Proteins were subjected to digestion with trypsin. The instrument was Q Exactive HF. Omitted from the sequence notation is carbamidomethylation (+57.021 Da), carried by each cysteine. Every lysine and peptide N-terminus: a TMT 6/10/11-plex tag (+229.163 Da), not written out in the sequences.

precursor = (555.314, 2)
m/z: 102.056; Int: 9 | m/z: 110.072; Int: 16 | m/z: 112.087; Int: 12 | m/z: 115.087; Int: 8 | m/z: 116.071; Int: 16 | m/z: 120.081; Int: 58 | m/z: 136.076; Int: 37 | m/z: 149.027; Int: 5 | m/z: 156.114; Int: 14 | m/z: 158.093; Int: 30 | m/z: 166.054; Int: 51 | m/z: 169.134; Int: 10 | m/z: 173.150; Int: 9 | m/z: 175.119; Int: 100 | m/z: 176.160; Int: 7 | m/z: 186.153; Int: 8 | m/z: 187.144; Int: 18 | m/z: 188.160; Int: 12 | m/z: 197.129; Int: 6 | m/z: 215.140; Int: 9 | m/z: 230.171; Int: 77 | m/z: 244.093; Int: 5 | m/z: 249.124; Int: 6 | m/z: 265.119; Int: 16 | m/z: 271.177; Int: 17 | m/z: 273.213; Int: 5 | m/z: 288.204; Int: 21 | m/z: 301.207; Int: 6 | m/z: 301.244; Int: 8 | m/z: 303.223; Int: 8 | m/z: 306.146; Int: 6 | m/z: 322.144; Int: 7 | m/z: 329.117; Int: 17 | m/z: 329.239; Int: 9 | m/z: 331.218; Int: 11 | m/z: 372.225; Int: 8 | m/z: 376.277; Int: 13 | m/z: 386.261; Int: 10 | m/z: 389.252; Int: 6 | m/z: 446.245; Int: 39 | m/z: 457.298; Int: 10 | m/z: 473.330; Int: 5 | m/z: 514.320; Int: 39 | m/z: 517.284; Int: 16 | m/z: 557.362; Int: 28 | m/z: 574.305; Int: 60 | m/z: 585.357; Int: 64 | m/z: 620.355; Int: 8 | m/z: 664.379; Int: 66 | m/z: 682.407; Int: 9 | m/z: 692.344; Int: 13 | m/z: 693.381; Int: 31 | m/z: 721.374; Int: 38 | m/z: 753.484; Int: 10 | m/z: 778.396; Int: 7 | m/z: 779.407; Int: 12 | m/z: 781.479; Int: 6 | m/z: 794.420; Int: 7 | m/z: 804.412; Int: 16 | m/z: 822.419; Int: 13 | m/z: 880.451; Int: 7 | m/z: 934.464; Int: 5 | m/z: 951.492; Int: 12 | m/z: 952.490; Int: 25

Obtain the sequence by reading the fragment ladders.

The neutral mass calculated from the precursor m/z 555.314 and charge 2+ is 1108.613 Da.

Reading the y ions from the C-terminus, with water plus a proton (19.018) as the start:
y1 175.119: +156.101 = R
y2 288.204: +113.085 = L/I
y3 389.252: +101.048 = T
y ion 664.379: +275.127 = a gap, perhaps F + Q
y ion 779.407: +115.028 = D
Between the last y ion and the whole peptide (MH+): 330.21 = T with the terminal +229.16

b series, N-terminal residue first, counted from a proton (1.007):
b1 331.218: +330.211 = T with the terminal +229.16
b2 446.245: +115.027 = D
b3 517.284: +71.039 = A
b4 574.305: +57.021 = G
b5 721.374: +147.069 = F
b6 822.419: +101.045 = T
Delta (MH+ - H2O - last b): 269.19 = a gap, perhaps L/I + R

The assignment is TDAGFTLR, and calculation gives its mass as 1108.608 Da. These steps cannot tell L from I.

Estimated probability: 0.99
Fragment matches: {"175.119": "y1", "230.171": "whole tag", "664.379": "y6", "574.305": "b4", "120.081": "imm(F)", "446.245": "b2", "721.374": "b5", "693.381": "a5", "158.093": "y1-NH3", "288.204": "y2", "187.144": "internal-TL-CO", "271.177": "y2-NH3", "517.284": "b3", "804.412": "b6-H2O", "822.419": "b6", "779.407": "y7", "112.087": "imm(R-NH3)", "331.218": "b1", "215.140": "internal-TL", "372.225": "y3-NH3", "303.223": "a1", "197.129": "internal-TL-H2O", "249.124": "internal-FT", "306.146": "internal-GFT", "389.252": "y3", "244.093": "internal-DAG"}